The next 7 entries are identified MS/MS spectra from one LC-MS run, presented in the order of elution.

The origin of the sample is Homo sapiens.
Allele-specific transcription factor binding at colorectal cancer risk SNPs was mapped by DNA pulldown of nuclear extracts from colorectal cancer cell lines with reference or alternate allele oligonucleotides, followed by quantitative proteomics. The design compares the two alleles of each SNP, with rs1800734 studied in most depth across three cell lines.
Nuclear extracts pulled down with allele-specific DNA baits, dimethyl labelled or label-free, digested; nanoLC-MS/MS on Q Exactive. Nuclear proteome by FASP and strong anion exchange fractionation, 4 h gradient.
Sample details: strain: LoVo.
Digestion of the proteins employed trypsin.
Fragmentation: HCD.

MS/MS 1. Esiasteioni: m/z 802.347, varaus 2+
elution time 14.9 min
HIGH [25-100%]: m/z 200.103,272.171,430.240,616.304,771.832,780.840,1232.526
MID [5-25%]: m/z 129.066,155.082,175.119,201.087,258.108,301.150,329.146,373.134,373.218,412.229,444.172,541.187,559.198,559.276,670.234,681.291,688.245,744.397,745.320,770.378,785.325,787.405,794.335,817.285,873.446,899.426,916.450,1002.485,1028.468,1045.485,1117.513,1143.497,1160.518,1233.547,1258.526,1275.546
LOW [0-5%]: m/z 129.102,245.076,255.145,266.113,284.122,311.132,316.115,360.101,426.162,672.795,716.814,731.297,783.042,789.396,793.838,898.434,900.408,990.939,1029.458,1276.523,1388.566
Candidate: AGAEDDEEK[Carbamyl]GEGTPR
Confidence: near certain
Close rivals: -
Monoisotopic mass: 1602.6758 Da
Observed mass: 1602.679 Da
Peak identities: 175.119 [y(1)], 272.171 [y(2)], 373.218 [y(3)], 430.240 [y(4)], 616.304 [y(6)], 787.405 [y(7)], 916.450 [y(8)], 1045.485 [y(9)], 1160.518 [y(10)], 1275.546 [y(11)], 129.066 [b(2)], 200.103 [b(3)], 329.146 [b(4)], 444.172 [b(5)], 559.198 [b(6)], 688.245 [b(7)], 817.285 [b(8)], 255.145 [y(2)-NH3], 412.229 [y(4)-H2O], 770.378 [y(7)-NH3], 898.434 [y(8)-H2O], 899.426 [y(8)-NH3], 1028.468 [y(9)-NH3], 1143.497 [y(10)-NH3], 1258.526 [y(11)-NH3], 311.132 [b(4)-H2O], 426.162 [b(5)-H2O], 541.187 [b(6)-H2O], 670.234 [b(7)-H2O], 301.150 [a(4)], 793.838 [precursor-NH3^2], 201.087 [internal-AE], 245.076 [internal-ED], 258.108 [internal-GAE], 316.115 [internal-AED], 360.101 [internal-EDD], 373.134 [internal-GAED]

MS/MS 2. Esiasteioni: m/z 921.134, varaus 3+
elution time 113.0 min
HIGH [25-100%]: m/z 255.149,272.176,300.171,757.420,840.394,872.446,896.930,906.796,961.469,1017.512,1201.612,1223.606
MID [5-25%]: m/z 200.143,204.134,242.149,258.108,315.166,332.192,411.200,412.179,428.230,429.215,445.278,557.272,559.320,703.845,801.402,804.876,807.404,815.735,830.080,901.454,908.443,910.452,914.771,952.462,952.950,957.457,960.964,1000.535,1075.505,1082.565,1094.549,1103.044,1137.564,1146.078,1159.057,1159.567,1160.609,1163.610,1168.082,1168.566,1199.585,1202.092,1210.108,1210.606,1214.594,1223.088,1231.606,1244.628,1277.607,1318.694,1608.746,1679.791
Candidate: WIQEK[Carbamyl]LQIASDENYKDPTNLQGK
Confidence: very likely
Close rivals: -
Monoisotopic mass: 2760.3719 Da
Observed mass: 2760.380 Da
Peak identities: 204.134 [y(2)], 332.192 [y(3)], 445.278 [y(4)], 559.320 [y(5)], 757.420 [y(7)], 872.446 [y(8)], 1000.535 [y(9)], 1163.610 [y(10)], 703.845 [y(12)^2], 1608.746 [y(14)], 804.876 [y(14)^2], 1679.791 [y(15)], 840.394 [y(15)^2], 896.930 [y(16)^2], 960.964 [y(17)^2], 1017.512 [y(18)^2], 1103.044 [y(19)^2], 1231.606 [y(21)^2], 300.171 [b(2)], 428.230 [b(3)], 557.272 [b(4)], 1159.057 [b(19)^2], 315.166 [y(3)-NH3], 952.462 [y(17)-NH3^2], 1094.549 [y(19)-NH3^2], 1223.088 [y(21)-NH3^2], 411.200 [b(3)-NH3], 272.176 [a(2)], 242.149 [internal-IQ], 258.108 [internal-QE], 961.469 [y(17)^2+i], 1159.567 [b(19)^2+i]

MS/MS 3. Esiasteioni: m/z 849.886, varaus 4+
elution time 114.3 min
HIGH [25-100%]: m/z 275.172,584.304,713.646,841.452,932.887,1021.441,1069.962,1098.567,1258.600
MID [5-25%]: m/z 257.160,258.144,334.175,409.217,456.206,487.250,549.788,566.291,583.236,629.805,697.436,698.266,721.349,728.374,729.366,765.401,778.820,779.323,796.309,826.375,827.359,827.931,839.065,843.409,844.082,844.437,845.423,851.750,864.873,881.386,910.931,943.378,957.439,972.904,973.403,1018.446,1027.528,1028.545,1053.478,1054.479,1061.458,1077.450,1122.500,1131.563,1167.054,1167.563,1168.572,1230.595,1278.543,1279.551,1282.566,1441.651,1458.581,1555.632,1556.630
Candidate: LGYVTGHIWAC[Carbamidomethyl]PPSEGDDYIFHC[Carbamidomethyl]HPPDQK
Confidence: near certain
Close rivals: -
Monoisotopic mass: 3395.5128 Da
Observed mass: 3395.515 Da
Peak identities: 275.172 [y(2)], 487.250 [y(4)], 584.304 [y(5)], 721.349 [y(6)], 881.386 [y(7)], 1018.446 [y(8)], 1441.651 [y(11)], 864.873 [y(14)^2], 972.904 [y(16)^2], 1021.441 [y(17)^2], 1069.962 [y(18)^2], 713.646 [y(18)^3], 1278.543 [y(21)^2], 334.175 [b(3)], 728.374 [b(7)], 841.452 [b(8)], 1027.528 [b(9)], 1098.567 [b(10)], 549.788 [b(10)^2], 1258.600 [b(11)], 629.805 [b(11)^2], 257.160 [y(2)-H2O], 258.144 [y(2)-NH3], 566.291 [y(5)-H2O], 827.359 [y(13)-H2O^2], 1061.458 [y(18)-NH3^2], 409.217 [internal-TGHI], 583.236 [internal-PPSEGD], 973.403 [y(16)^2+i]

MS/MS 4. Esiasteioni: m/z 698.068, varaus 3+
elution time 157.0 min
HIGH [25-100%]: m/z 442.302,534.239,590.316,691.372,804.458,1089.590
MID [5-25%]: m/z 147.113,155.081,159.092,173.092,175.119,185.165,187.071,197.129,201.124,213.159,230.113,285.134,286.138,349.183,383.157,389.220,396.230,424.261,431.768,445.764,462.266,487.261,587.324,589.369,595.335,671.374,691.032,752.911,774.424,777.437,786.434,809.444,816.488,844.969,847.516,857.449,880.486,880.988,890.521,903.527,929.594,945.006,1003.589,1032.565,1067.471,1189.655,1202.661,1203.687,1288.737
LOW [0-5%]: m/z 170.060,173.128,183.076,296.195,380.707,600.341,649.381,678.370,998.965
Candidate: [Carbamyl]-VLKHQQLLGEVLTQLSSR
Confidence: near certain
Close rivals: -
Monoisotopic mass: 2091.1800 Da
Observed mass: 2091.182 Da
Peak identities: 175.119 [y(1)], 349.183 [y(3)], 462.266 [y(4)], 590.316 [y(5)], 691.372 [y(6)], 804.458 [y(7)], 903.527 [y(8)], 1032.565 [y(9)], 1089.590 [y(10)], 1202.661 [y(11)], 786.434 [y(14)^2], 649.381 [b(5)], 777.437 [b(6)], 389.220 [b(6)^2], 890.521 [b(7)], 445.764 [b(7)^2], 1003.589 [b(8)], 1189.655 [b(10)], 595.335 [b(10)^2], 1288.737 [b(11)], 380.707 [b(6)-NH3^2], 173.128 [internal-LS-CO], 185.165 [internal-VL-CO], 187.071 [internal-GE], 201.124 [internal-LS], 213.159 [internal-VL], 230.113 [internal-TQ], 286.138 [internal-GEV]

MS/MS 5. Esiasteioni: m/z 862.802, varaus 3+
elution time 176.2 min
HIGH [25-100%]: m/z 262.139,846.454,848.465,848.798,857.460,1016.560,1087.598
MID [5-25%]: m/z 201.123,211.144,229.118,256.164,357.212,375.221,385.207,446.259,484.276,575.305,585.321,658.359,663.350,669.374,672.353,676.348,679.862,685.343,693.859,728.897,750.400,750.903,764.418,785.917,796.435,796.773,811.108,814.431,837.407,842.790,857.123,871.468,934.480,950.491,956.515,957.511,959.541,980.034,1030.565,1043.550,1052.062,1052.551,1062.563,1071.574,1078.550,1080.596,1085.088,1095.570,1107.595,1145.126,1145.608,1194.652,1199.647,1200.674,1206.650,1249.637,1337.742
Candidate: GVVEVTHDLQK[Carbamyl]HLAGLGLTEAIDK
Confidence: near certain
Close rivals: -
Monoisotopic mass: 2585.3813 Da
Observed mass: 2585.384 Da
Peak identities: 262.139 [y(2)], 375.221 [y(3)], 446.259 [y(4)], 575.305 [y(5)], 676.348 [y(6)], 846.454 [y(8)], 959.541 [y(9)], 1016.560 [y(10)], 1087.598 [y(11)], 1200.674 [y(12)], 1337.742 [y(13)], 669.374 [y(13)^2], 1052.062 [y(19)^2], 256.164 [b(3)], 385.207 [b(4)], 484.276 [b(5)], 585.321 [b(6)], 837.407 [b(8)], 950.491 [b(9)], 1078.550 [b(10)], 693.859 [b(12)^2], 750.400 [b(13)^2], 785.917 [b(14)^2], 814.431 [b(15)^2], 357.212 [y(3)-H2O], 1043.550 [y(19)-NH3^2], 1206.650 [y(22)-H2O^2], 685.343 [b(12)-NH3^2], 1062.563 [b(20)-NH3^2], 857.123 [precursor-NH3^3], 201.123 [internal-VT], 229.118 [internal-VE], 750.903 [b(13)^2+i], 857.460 [precursor-NH3^3+i]

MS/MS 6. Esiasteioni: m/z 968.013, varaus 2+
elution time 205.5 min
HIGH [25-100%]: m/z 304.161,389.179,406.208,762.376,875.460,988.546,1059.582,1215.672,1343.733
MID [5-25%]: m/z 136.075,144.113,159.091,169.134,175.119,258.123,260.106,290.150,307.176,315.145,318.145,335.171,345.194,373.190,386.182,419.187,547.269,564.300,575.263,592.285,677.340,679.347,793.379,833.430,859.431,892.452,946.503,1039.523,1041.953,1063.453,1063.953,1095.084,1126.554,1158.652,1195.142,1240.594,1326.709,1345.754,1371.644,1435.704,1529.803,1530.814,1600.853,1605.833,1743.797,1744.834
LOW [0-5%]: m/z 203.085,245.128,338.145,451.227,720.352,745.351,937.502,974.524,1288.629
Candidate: [Carbamyl]-KYAWQGVALLPFVDER
Confidence: near certain
Close rivals: -
Monoisotopic mass: 1934.0050 Da
Observed mass: 1934.011 Da
Peak identities: 175.119 [y(1)], 304.161 [y(2)], 419.187 [y(3)], 762.376 [y(6)], 875.460 [y(7)], 988.546 [y(8)], 1059.582 [y(9)], 1158.652 [y(10)], 1215.672 [y(11)], 1343.733 [y(12)], 1529.803 [y(13)], 1600.853 [y(14)], 335.171 [b(2)], 406.208 [b(3)], 592.285 [b(4)], 720.352 [b(5)], 745.351 [y(6)-NH3], 1326.709 [y(12)-NH3], 318.145 [b(2)-NH3], 389.179 [b(3)-NH3], 575.263 [b(4)-NH3], 144.113 [a(1)], 307.176 [a(2)], 245.128 [internal-PF], 258.123 [internal-AW], 315.145 [internal-WQ], 386.182 [internal-AWQ], 136.075 [Y immonium], 159.091 [W immonium], 1530.814 [y(13)+i]

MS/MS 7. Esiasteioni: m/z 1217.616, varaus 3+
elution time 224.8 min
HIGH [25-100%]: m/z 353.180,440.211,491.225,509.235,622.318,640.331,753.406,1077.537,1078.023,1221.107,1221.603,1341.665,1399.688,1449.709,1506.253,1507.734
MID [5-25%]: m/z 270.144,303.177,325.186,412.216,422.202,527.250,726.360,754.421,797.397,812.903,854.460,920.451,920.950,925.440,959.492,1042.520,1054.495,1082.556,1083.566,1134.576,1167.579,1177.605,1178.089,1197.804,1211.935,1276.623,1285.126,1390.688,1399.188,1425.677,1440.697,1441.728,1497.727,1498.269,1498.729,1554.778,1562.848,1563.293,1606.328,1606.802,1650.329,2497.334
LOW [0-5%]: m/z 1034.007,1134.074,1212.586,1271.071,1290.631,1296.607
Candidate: [Gln->pyro-Glu]-QQLSSLITDLQSSISNLSQAKEELEQASQAHGAR
Confidence: near certain
Close rivals: -
Monoisotopic mass: 3649.8184 Da
Observed mass: 3649.826 Da
Peak identities: 303.177 [y(3)], 726.360 [y(7)], 797.397 [y(8)], 1054.495 [y(10)], 1167.579 [y(11)], 1296.607 [y(12)], 1425.677 [y(13)], 812.903 [y(15)^2], 920.451 [y(17)^2], 1034.007 [y(19)^2], 1077.537 [y(20)^2], 1134.074 [y(21)^2], 1177.605 [y(22)^2], 1221.107 [y(23)^2], 1285.126 [y(24)^2], 1341.665 [y(25)^2], 1399.188 [y(26)^2], 1449.709 [y(27)^2], 1506.253 [y(28)^2], 353.180 [b(3)], 440.211 [b(4)], 527.250 [b(5)], 640.331 [b(6)], 753.406 [b(7)], 854.460 [b(8)], 1082.556 [b(10)], 1178.089 [b(22)^2], 1606.328 [b(30)^2], 1606.802 [y(15)-H2O], 1212.586 [y(23)-NH3^2], 1276.623 [y(24)-NH3^2], 1390.688 [y(26)-NH3^2], 1440.697 [y(27)-H2O^2], 422.202 [b(4)-H2O], 509.235 [b(5)-H2O], 622.318 [b(6)-H2O], 1290.631 [b(24)-NH3^2], 1497.727 [b(28)-H2O^2], 1498.269 [b(28)-NH3^2], 325.186 [a(3)], 412.216 [a(4)], 1211.935 [precursor-NH3^3], 920.950 [y(17)^2+i], 1083.566 [b(10)+i], 1221.603 [y(23)^2+i], 1399.688 [y(26)^2+i]